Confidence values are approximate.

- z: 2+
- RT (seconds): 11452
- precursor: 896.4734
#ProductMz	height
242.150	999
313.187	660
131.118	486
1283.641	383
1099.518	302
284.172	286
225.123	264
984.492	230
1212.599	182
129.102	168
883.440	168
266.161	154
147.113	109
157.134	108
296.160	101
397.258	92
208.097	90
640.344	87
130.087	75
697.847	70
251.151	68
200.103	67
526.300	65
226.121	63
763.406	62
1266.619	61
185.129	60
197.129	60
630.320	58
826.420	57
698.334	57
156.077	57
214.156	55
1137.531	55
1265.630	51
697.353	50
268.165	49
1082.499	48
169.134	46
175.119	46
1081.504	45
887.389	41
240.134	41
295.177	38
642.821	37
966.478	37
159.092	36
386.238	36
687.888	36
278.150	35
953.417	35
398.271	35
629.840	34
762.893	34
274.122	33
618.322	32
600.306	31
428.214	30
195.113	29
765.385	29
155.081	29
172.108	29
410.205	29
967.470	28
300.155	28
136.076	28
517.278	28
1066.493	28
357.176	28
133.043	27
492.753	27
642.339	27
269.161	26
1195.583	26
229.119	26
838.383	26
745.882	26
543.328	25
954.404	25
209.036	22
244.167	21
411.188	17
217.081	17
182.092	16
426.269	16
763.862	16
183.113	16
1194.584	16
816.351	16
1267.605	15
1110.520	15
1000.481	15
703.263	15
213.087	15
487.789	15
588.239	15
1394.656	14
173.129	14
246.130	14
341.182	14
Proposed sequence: [Gln->pyro-Glu]-QRLQALDTGWNELHK (99%)
Mods: cyclisation to pyroglutamate on the N-terminus | Chemical formula: C79H122N24O24 | Mass error: +14.4 ppm | Matched intensity: 49% | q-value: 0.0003 | Observed mass: 1790.932 Da | Order not shown by the fragments: Q1-R2, L3-Q4
Annotated peaks:
y_1 +K	147.113
y_2 +H	284.172
y_3 +L	397.258
y_4 +E	526.300
y_5 +N	640.344
y_6 +W	826.420
y_7 +G	883.440
y_8 +T	984.492
y_8++	492.753
y_9 +D	1099.518
y_10 +L	1212.599
y_11 +A	1283.641
y_13++ +LQ	762.893
b_11	1266.619
b_12++ +E	698.334
y_1-H2O	129.102
y_1-NH3	130.087
y_2-H2O	266.161
y_8-H2O	966.478
y_8-NH3	967.470
y_9-H2O	1081.504
y_9-NH3	1082.499
y_10-H2O	1194.584
y_10-NH3	1195.583
y_11-H2O	1265.630
y_12-NH3	1394.656
y_12-H2O++	697.353
y_12-NH3++	697.847
b_13-H2O++	745.882
int. ALD	300.155
int. LQA	313.187
int. NEL	357.176
int. LQAL	426.269
int. QALD	428.214
imm. W	159.092

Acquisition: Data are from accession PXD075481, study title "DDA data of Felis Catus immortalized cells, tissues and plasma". Species of origin: Felis catus. Sample details: material: brain tissue; health: healthy. Digest: trypsin. Precursors were fragmented using HCD; instrument: Q Exactive HF.